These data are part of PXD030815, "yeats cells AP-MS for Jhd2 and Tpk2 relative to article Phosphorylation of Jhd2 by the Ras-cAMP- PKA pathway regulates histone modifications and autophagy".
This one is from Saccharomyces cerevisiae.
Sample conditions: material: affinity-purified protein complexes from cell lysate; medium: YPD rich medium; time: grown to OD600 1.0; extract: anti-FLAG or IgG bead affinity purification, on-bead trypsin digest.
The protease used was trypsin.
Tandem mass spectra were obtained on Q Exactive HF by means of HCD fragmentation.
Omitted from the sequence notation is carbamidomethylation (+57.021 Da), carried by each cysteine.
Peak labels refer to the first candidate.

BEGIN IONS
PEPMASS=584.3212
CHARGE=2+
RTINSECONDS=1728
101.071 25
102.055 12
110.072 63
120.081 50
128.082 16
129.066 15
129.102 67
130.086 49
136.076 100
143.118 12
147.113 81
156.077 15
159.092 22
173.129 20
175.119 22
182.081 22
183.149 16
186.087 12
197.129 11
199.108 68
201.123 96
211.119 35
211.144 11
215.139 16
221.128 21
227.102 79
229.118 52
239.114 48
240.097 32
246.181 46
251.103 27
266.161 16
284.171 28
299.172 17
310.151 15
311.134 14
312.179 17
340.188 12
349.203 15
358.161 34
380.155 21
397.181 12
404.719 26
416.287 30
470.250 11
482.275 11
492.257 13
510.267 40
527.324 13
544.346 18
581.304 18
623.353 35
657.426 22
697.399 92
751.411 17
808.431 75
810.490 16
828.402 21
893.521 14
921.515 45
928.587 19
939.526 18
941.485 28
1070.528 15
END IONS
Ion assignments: 175.119 is y(1), 697.399 is y(6), 349.203 is y(6)(2+), 810.490 is y(7), 939.526 is y(8), 229.118 is b(2), 358.161 is b(3), 482.275 is y(4)-NH3, 921.515 is y(8)-H2O, 201.123 is a(2), 340.188 is int(ELP), 101.071 is Q immonium, 102.055 is E immonium
Peptide call: DIELPTQPVR (90%)
Modifications: none
Monoisotopic mass: 1166.6295 Da
Mass error: -1.4 ppm
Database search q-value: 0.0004
Protein match: Ubiquitin-binding protein CUE5 (CUE5, Q08412)
Organism: Saccharomyces cerevisiae
Order not fixed by the main ion series: D1-I2, P5-V9